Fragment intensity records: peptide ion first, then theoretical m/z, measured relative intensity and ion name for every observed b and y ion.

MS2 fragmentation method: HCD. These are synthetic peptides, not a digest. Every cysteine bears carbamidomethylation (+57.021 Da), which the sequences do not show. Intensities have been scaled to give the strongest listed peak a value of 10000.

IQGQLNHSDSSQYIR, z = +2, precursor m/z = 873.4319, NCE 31
1) (175.12, 2100) y1
2) (242.15, 4399) b2
3) (299.17, 2800) b3
4) (427.23, 2900) b4
5) (752.86, 7202) y13^2+
6) (753.39, 8799) y6
7) (791.42, 2600) b7
8) (816.89, 2900) y14^2+
9) (868.42, 3999) y7
10) (955.45, 10000) y8
11) (1092.51, 5801) y9
12) (1206.55, 6802) y10
13) (1319.63, 4299) y11
14) (1504.71, 4900) y13

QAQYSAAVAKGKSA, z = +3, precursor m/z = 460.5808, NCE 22
1) (177.09, 400) y2
2) (200.10, 1200) b2
3) (281.17, 300) y6^2+
4) (328.16, 300) b3
5) (330.71, 500) y7^2+
6) (362.20, 400) y4
7) (366.22, 600) y8^2+
8) (401.74, 2400) y9^2+
9) (445.26, 9502) y10^2+
10) (490.30, 400) y5
11) (526.79, 10000) y11^2+
12) (561.34, 1000) y6
13) (590.82, 2800) y12^2+
14) (602.33, 100) b12^2+
15) (626.34, 1100) y13^2+
16) (660.40, 400) y7
17) (731.44, 200) y8
18) (889.51, 200) y10

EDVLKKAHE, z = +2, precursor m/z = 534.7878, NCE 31
1) (148.06, 6201) y1
2) (245.08, 4700) b2
3) (285.12, 2900) y2
4) (344.15, 3601) b3
5) (356.16, 1801) y3
6) (363.22, 1500) y6^2+
7) (412.75, 9399) y7^2+
8) (457.23, 900) b4
9) (461.26, 10000) b8^2+
10) (470.27, 9199) y8^2+
11) (484.25, 3101) y4
12) (612.35, 4800) y5
13) (725.43, 5801) y6
14) (824.50, 1200) y7

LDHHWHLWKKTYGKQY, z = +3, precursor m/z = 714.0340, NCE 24
1) (182.08, 6957) y1
2) (229.12, 435) b2
3) (310.14, 3912) y2
4) (366.18, 3043) b3
5) (413.69, 1739) b6^2+
6) (444.23, 870) y7^2+
7) (470.23, 1739) b7^2+
8) (495.26, 1304) y4
9) (503.24, 2608) b4
10) (508.28, 1304) y8^2+
11) (563.27, 1739) b8^2+
12) (601.32, 2174) y9^2+
13) (627.32, 3479) b9^2+
14) (657.86, 1739) y10^2+
15) (658.32, 1304) y5
16) (689.32, 1304) b5
17) (691.37, 3912) b10^2+
18) (726.39, 2608) y11^2+
19) (741.89, 870) b11^2+
20) (759.37, 2174) y6
21) (819.43, 4781) y12^2+
22) (826.37, 2608) b6
23) (887.46, 2608) y7
24) (887.96, 5650) y13^2+
25) (915.98, 10000) b14^2+
26) (939.46, 2608) b7
27) (956.49, 1739) y14^2+
28) (1015.56, 870) y8
29) (1125.54, 870) b8

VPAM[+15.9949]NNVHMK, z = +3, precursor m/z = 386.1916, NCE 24
1) (147.11, 843) y1
2) (197.13, 361) b2
3) (208.11, 120) y3^2+
4) (278.15, 1566) y2
5) (415.21, 2049) y3
6) (440.21, 241) b8^2+
7) (445.20, 843) y7^2+
8) (480.72, 2529) y8^2+
9) (514.28, 602) y4
10) (529.24, 10000) b5
11) (628.32, 361) y5
12) (643.29, 964) b6
13) (742.37, 1204) y6
14) (889.40, 723) y7
15) (960.44, 723) y8